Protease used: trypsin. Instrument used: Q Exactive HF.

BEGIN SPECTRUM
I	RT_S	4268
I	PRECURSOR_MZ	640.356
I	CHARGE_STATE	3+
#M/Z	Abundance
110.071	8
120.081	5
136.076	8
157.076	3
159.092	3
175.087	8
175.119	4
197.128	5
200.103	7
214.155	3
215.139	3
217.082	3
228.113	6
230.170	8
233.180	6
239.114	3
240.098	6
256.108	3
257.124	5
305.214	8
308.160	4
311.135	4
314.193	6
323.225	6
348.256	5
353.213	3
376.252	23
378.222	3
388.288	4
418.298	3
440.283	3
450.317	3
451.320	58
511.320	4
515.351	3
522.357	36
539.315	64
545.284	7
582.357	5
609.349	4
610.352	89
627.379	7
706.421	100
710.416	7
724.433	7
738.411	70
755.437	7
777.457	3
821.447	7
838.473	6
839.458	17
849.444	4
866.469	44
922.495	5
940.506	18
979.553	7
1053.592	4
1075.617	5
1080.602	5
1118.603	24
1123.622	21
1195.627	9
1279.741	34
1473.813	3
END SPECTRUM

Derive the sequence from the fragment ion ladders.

Precursor m/z 640.356 at 3+ works out to 1918.046 Da neutral mass.

y ladder (C-terminus first), start = water + proton (19.018):
y1 451.320: +432.302 = K(+304.21)
y2 522.357: +71.037 = A
y ion 724.433: +202.076 = perhaps A + M, or D + S, or T + T (order unknown)
y ion 839.458: +115.025 = D
y ion 940.506: +101.048 = T
y ion 1053.592: +113.086 = L/I
How far from the last y ion to MH+? 865.46 = a gap, left open

We read the b series from the N-terminus, starting from a proton (1.007):
b1 376.252: +375.245 = A with the terminal +304.21
b2 539.315: +163.063 = Y
b3 610.352: +71.037 = A
b4 738.411: +128.059 = Q
b5 866.469: +128.058 = Q
b6 979.553: +113.084 = L/I
b7 1080.602: +101.049 = T
b8 1195.627: +115.025 = D
Subtracting water and the last b ion from MH+: 705.42 = a gap, left open

Reading, N- to C-terminus: [+304.2071]-AYAQQLTD<gap 202.076>AK[+304.2071] (unresolved stretches are given as masses). Leu and Ile weigh the same, so both are written L.

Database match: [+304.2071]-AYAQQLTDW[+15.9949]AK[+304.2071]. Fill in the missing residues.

- W[+15.9949]: calculated 202.074, observed 202.076
Calculated mass 1918.045 Da; observed 1918.046 Da.

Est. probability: 90%
Ions assigned: 451.32 [y1+] | 522.36 [y2+] | 724.43 [y3+] | 839.46 [y4+] | 940.51 [y5+] | 1053.59 [y6+] | 376.25 [b1+] | 539.32 [b2+] | 610.35 [b3+] | 738.41 [b4+] | 866.47 [b5+] | 979.55 [b6+] | 1080.60 [b7+] | 1195.63 [b8+] | 706.42 [y3-H2O+] | 821.45 [y4-H2O+] | 922.50 [y5-H2O+] | 849.44 [b5-NH3+] | 348.26 [a1+] | 511.32 [a2+] | 582.36 [a3+] | 710.42 [a4+] | 838.47 [a5+] | 197.13 [internal LT-H2O] | 200.10 [internal AQ] | 215.14 [internal LT] | 217.08 [internal TD] | 257.12 [internal QQ] | 136.08 [Y immonium] | 159.09 [W immonium] | 305.21 [intact tag]